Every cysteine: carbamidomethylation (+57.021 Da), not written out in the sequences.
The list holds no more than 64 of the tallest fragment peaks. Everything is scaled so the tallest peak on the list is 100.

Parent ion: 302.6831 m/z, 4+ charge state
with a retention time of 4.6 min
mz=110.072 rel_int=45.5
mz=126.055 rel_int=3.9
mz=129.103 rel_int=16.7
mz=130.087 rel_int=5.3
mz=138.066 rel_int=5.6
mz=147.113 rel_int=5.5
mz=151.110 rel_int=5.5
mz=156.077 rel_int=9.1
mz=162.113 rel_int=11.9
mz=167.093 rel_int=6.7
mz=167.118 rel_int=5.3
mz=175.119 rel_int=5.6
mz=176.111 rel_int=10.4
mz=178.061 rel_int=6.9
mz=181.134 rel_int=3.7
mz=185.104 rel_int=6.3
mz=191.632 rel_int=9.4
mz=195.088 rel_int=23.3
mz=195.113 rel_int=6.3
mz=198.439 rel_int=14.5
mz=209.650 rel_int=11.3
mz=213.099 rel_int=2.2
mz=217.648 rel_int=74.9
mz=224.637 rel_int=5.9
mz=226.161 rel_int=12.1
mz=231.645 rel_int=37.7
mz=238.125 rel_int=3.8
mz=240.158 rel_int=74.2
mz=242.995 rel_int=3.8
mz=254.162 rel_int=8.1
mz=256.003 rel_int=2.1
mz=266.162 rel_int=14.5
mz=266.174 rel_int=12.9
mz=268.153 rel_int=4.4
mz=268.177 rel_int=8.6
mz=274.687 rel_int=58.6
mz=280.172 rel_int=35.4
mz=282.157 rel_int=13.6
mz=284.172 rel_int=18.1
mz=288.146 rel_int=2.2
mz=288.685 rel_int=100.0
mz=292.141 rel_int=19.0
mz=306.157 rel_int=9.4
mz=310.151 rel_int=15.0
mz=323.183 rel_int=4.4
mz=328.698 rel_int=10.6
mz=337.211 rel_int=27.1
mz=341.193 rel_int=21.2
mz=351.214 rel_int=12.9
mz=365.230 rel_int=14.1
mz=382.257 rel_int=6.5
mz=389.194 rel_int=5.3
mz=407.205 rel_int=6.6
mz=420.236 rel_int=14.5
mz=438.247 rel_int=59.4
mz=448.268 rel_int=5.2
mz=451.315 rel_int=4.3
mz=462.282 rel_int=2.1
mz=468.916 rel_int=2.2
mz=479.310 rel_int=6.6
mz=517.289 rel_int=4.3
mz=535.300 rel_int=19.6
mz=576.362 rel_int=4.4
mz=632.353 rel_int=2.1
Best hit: KRPPPPPPGHK (prob. 0.99)
Modifications: none
Calculated mass: 1206.6986 Da
Precursor mass error: +3.9 ppm
Matched intensity: 67%
Bond coverage: 8 of 10
From protein: Arf-GAP with SH3 domain, ANK repeat and PH domain-containing protein 1 (ASAP1, Q9ULH1)
Position in protein: 825-835
Protein's organism: Homo sapiens
Observed mass: 1206.703 Da
Order not shown by the fragments: K1-P3
Explained peaks: y1 147.113, y2 284.172, y3 341.193, y4 438.247, y5 535.300, y5++ 268.153, y6 632.353, b3 382.257, b3++ 191.632, b4 479.310, b4++ 240.158, b5 576.362, b5++ 288.685, b6++ 337.211, y1-H2O 129.103, y1-NH3 130.087, y2-H2O 266.162, y3-H2O 323.183, y4-H2O 420.236, b2-NH3 268.177, b3-NH3 365.230, b4-NH3 462.282, b4-NH3++ 231.645, b5-NH3++ 280.172, b6-NH3++ 328.698, a4 451.315, int. GH-CO 167.093, int. PP-CO 167.118, int. GH 195.088, int. PP 195.113, int. RP 254.162, int. PGH 292.141, int. RPP 351.214, int. PPGH 389.194, int. RPPP 448.268, Imm-H 110.072

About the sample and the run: The sample was sourced from Homo sapiens. Experimental condition: strain: HEK293; material: cells; fraction: 14. Digestion protease: trypsin. Fragmentation method: HCD.